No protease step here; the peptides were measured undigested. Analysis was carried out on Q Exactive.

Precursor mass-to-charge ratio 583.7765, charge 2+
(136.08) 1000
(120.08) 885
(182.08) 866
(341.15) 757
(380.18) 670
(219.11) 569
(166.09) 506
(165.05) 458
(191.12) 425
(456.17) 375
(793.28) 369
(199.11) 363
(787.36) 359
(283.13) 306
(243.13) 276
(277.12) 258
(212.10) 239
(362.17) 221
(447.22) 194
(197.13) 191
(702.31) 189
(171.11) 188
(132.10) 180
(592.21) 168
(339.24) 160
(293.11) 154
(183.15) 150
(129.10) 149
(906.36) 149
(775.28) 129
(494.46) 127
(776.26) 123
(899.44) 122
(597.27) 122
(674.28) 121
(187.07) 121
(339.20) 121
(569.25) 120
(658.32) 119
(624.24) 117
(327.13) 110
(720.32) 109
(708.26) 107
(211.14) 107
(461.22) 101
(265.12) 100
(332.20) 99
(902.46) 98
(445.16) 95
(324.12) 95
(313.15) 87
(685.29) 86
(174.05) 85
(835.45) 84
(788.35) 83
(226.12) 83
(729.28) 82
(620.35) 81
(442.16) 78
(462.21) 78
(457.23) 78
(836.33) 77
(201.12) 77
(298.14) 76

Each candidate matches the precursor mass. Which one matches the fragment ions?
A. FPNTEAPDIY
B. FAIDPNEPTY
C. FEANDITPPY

Choice B (FAIDPNEPTY). Per candidate, the matched b and y ions number 1 for A, 9 for B and 3 for C.

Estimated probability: 0.99
Assigned peaks: y1 at 182.08; y2 at 283.13; y3 at 380.18; y6 at 720.32; b2 at 219.11; b3 at 332.20; b4 at 447.22; b6 at 658.32; b7 at 787.36; y2-18 at 265.12; y3-18 at 362.17; y6-18 at 702.31; a2 at 191.12; internal DPN at 327.13; internal PNE at 341.15; internal DPNE at 456.17; immonium Y at 136.08